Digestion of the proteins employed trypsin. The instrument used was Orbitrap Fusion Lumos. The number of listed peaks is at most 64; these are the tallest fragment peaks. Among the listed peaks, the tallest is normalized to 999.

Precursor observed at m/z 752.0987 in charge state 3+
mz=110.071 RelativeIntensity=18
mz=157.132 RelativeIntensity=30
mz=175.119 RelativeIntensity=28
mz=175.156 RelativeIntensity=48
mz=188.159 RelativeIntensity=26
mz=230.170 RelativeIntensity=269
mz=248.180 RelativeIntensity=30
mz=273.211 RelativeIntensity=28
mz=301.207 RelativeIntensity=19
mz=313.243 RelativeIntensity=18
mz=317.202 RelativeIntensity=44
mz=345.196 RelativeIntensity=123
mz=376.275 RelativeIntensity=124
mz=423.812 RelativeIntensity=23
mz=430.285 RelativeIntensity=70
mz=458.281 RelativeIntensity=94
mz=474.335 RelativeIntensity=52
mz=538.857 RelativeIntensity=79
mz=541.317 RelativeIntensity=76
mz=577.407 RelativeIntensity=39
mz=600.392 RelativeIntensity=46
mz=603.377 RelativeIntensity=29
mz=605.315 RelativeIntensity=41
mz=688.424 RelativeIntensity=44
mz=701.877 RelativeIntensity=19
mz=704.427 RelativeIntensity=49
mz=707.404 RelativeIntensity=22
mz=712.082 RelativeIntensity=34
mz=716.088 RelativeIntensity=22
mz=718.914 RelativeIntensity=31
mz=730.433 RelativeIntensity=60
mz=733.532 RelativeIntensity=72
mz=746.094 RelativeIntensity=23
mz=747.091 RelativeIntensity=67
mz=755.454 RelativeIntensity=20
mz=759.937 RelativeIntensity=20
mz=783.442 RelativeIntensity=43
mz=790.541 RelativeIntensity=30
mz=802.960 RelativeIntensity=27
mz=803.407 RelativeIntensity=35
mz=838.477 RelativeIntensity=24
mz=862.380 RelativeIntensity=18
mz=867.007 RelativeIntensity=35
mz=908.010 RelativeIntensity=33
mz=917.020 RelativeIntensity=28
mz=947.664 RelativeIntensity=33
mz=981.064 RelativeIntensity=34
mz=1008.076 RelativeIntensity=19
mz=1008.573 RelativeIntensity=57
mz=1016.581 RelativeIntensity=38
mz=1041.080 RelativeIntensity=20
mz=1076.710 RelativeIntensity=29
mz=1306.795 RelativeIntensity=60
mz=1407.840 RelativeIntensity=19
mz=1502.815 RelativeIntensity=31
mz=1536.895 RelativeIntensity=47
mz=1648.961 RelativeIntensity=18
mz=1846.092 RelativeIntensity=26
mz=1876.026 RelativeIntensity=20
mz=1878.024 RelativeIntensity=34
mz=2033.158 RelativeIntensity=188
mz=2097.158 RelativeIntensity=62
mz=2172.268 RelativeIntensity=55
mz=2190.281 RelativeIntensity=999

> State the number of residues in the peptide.
Number of residues: 13.

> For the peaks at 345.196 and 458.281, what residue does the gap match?
Gap: 113.085 | Match: leucine or isoleucine (L/I) | Residue mass: 113.084

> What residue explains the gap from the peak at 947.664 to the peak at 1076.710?
The step is 129.046; glutamate (E) has residue mass 129.043 and matches it.

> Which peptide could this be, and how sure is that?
{"(tmt)-N(deam)LM(ox)IETTEETIK(tmt)K(tmt)": "99%"}

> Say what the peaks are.
230.170 is tag ion, 317.202 is a1, 345.196 is b1, 376.275 is y1, 423.812 is y3^2, 430.285 is a2, 458.281 is b2, 474.335 is y4^2, 538.857 is y5^2, 541.317 is b3-CH4SO, 603.377 is y6^2, 605.315 is b3, 704.427 is y8^2, 733.532 is y2, 746.094 is precursor-H2O^3, 759.937 is y9-H2O^2, 783.442 is b5-CH4SO, 947.664 is y4, 1076.710 is y5, 1306.795 is y7, 1407.840 is y8, 1536.895 is y9, 1846.092 is y12-CH4SO

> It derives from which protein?
RNA-binding protein 47 (Rbm47, Q91WT8), residues 252 to 264.

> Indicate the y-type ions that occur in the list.
y1, y2, y3, y4, y5, y6, y7, y8 and y9.

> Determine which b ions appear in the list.
b1, b2 and b3.